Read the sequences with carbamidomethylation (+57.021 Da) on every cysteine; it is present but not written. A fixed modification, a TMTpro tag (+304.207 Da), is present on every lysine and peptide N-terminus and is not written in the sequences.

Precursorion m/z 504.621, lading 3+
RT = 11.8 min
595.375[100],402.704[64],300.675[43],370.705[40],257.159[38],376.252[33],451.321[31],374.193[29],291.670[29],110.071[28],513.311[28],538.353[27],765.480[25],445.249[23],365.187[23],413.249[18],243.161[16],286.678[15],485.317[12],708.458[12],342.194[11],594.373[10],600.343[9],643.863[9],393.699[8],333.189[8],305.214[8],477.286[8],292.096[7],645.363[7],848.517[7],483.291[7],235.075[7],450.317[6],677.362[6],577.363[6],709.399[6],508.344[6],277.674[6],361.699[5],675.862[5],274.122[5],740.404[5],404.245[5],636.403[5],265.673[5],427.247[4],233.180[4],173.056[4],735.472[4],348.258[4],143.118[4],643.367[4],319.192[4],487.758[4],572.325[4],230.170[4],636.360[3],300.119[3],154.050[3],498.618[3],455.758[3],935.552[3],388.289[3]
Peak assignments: y1 = 451.32 | y2 = 538.35 | y3 = 595.38 | y4 = 708.46 | y5 = 765.48 | b1 = 376.25 | b2 = 513.31 | b2^2+ = 257.16 | b3 = 600.34 | b3^2+ = 300.68 | b4^2+ = 374.19 | b5^2+ = 402.70 | b7^2+ = 487.76 | y3-H2O = 577.36 | y6-CH4SO = 848.52 | y7-CH4SO = 935.55 | b3-H2O^2+ = 291.67 | b4-H2O^2+ = 365.19 | b5-CH4SO = 740.40 | b5-H2O^2+ = 393.70 | a1 = 348.26 | a2 = 485.32 | parent-CH4SO^3+ = 483.29 | parent-H2O^3+ = 498.62 | int SM(+15.99) = 235.08 | int SM(+15.99)G = 292.10 | imm H = 110.07 | whole tag = 305.21
Call: AHSM(+15.99)GLGSK (99%)
PTMs: oxidation on M4
Theoretical neutral mass: 1510.8423 Da
Explained intensity: 68%
Backbone bonds with an ion: 8 of 8
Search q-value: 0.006
Measured neutral mass: 1510.841 Da
Stretches of unproven order: none

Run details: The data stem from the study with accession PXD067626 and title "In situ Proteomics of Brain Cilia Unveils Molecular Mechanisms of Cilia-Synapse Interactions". Source organism: Mus musculus. Streptavidin bead enrichment of biotinylated proteins, on-bead trypsin digestion, TMTpro labelling, pooling, high-pH reversed-phase fractionation (6 or 12 fractions); nanoLC on Accucore C18 with FAIMS on Orbitrap Exploris 480 or Ascend, HCD MS2. The sample: extract: streptavidin-enriched biotinylated proteins; fraction: fraction 1. Cleaved with trypsin. Tandem mass spectra were obtained by HCD.